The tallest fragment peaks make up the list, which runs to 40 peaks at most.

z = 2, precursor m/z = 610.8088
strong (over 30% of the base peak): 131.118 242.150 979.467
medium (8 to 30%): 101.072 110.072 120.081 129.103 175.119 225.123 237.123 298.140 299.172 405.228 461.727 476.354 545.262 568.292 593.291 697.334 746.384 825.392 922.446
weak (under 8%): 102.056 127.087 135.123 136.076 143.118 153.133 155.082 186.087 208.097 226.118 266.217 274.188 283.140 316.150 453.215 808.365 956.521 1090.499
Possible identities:
1. LQGPQEYMVR (high)
Precursor error: +0.9 ppm
Share of listed intensity explained: 66%
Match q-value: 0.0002
Measured neutral mass: 1219.603 Da
Order not fixed by the main ion series: L1-Q2
Peaks accounted for:
| m/z | ion |
|---|---|
| 175.119 | y1 |
| 274.188 | y2 |
| 405.228 | y3 |
| 568.292 | y4 |
| 697.334 | y5 |
| 825.392 | y6 |
| 922.446 | y7 |
| 461.727 | y7^2 |
| 979.467 | y8 |
| 242.150 | b2 |
| 299.172 | b3 |
| 808.365 | y6-NH3 |
| 453.215 | y7-NH3^2 |
| 1090.499 | y9-NH3 |
| 545.262 | y9-H2O^2 |
| 225.123 | b2-NH3 |
| 127.087 | int GP-CO |
| 155.082 | int GP |
| 186.087 | int QG |
| 226.118 | int PQ |
| 283.140 | int QGP |
| 101.072 | immonium Q |
| 102.056 | immonium E |
| 136.076 | immonium Y |

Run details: The sample was sourced from Mus musculus. The sample: treatment: pulsed SILAC heavy lysine diet. The protease here was trypsin. Fragmentation | HCD.